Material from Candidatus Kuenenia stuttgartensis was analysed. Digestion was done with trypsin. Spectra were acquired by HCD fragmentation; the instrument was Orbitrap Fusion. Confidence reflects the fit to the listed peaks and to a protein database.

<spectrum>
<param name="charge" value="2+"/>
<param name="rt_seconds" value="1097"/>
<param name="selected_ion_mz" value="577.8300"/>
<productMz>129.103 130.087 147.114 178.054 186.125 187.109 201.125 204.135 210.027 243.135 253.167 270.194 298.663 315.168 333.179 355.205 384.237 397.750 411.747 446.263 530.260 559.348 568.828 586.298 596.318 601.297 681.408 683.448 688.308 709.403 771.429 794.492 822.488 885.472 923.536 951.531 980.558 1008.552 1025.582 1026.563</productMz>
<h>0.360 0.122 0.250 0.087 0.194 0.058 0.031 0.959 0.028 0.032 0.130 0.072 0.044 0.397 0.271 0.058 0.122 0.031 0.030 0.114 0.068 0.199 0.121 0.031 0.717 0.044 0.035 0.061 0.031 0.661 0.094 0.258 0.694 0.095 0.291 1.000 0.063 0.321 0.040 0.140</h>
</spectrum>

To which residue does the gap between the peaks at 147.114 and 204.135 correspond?
Here the gap is 57.021, a match for glycine (G) with its residue mass of 57.021.

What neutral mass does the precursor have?
Using (m/z − 1.00728) × 2, the mass is 1153.645 Da.

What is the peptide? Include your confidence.
LRNPDLLEGK
Assignment confidence: 99%

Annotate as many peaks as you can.
- b8, 951.531
- y2, 204.135
- b5, 596.318
- b7, 822.488
- b6, 709.403
- y3-18, 315.168
- y1-18, 129.103
- b9, 1008.552
- a8, 923.536
- y3, 333.179
- a7, 794.492
- y1, 147.114
- y5, 559.348
- y2-18, 186.125
- b2-17, 253.167
- y1-17, 130.087
- b3, 384.237
- precursor-18^2, 568.828
- y4, 446.263
- y8, 885.472
- y7, 771.429
- b2, 270.194
- a9, 980.558
- y2-17, 187.109
- b6^2, 355.205
- b5^2, 298.663
- a6, 681.408
- int(LE), 243.135
- b7^2, 411.747

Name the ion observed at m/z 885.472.
That peak, m/z 885.472, is y8: the last 8 residues (NPDLLEGK), charge 1+.

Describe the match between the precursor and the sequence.
theoretical_mz=577.8300; error=-0.1 ppm.